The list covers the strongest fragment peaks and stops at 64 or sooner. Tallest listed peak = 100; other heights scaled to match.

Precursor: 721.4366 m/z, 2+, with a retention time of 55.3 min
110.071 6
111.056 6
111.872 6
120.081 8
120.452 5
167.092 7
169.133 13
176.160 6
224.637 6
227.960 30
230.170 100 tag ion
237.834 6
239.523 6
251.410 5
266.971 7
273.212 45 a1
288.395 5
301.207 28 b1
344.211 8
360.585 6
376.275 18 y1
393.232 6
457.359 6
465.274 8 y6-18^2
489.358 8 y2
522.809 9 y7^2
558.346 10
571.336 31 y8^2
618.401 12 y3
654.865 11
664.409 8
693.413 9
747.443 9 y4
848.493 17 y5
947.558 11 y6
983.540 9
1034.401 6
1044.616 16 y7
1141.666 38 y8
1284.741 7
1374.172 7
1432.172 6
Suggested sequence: [+229.1629]-APPVTEELK[+229.1629] [0.99]
Molecular formula: C60[13C]8H114N12[15N]2O19
Matched intensity: 62%
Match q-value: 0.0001
Protein: Protein virilizer (vir, Q9W1R5)
Residues: 1052-1060
Species: Drosophila melanogaster
Residues the ladder does not order: none

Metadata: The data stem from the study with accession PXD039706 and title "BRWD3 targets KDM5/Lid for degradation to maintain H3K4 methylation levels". The origin of the sample is Drosophila melanogaster. Sample details: material: embryos; time: 18-24 h after egg laying; extract: anti-HA immunoprecipitation; mixed conditions: BRWD3-HA IP and Oregon-R control IP, 3 replicates each. Proteins were digested with trypsin. Instrument: Orbitrap Fusion, HCD.